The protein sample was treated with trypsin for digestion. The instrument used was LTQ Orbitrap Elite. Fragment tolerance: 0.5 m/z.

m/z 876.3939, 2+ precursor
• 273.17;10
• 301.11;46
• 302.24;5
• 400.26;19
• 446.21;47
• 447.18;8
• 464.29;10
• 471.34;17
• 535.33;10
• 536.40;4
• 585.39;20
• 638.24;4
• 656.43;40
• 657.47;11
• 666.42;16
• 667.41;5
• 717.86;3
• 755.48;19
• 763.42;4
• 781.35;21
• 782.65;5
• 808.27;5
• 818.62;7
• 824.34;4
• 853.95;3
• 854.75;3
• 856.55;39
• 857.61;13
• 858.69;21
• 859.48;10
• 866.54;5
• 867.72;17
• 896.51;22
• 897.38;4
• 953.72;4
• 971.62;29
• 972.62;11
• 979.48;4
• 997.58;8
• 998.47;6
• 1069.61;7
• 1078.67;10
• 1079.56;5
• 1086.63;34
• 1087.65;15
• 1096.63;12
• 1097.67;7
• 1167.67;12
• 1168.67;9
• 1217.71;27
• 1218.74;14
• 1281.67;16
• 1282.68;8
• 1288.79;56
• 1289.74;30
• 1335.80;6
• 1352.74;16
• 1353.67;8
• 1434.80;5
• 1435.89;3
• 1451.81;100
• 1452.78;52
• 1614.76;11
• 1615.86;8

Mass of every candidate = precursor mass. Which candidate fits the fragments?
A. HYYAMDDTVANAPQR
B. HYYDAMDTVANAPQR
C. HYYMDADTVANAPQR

Select A (HYYAMDDTVANAPQR). The number of matched b and y ions is 24 for A, 20 for B and 20 for C.

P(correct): 99%
Ion assignments: 400.26 = y3 | 471.34 = y4 | 585.39 = y5 | 656.43 = y6 | 755.48 = y7 | 856.55 = y8 | 971.62 = y9 | 1086.63 = y10 | 1217.71 = y11 | 1288.79 = y12 | 1451.81 = y13 | 1614.76 = y14 | 301.11 = b2 | 464.29 = b3 | 535.33 = b4 | 666.42 = b5 | 781.35 = b6 | 896.51 = b7 | 997.58 = b8 | 1096.63 = b9 | 1167.67 = b10 | 1281.67 = b11 | 1352.74 = b12 | 953.72 = y9-H2O | 1069.61 = y10-NH3 | 1434.80 = y13-NH3 | 446.21 = b3-H2O | 763.42 = b6-H2O | 979.48 = b8-H2O | 273.17 = a2 | 638.24 = a5 | 867.72 = precursor-H2O++ | 447.18 = b3-H2O isotope | 536.40 = b4 isotope | 657.47 = y6 isotope | 667.41 = b5 isotope | 857.61 = y8 isotope | 897.38 = b7 isotope | 972.62 = y9 isotope | 998.47 = b8 isotope | 1087.65 = y10 isotope | 1097.67 = b9 isotope | 1168.67 = b10 isotope | 1218.74 = y11 isotope | 1282.68 = b11 isotope | 1289.74 = y12 isotope | 1353.67 = b12 isotope | 1435.89 = y13-NH3 isotope | 1452.78 = y13 isotope | 1615.86 = y14 isotope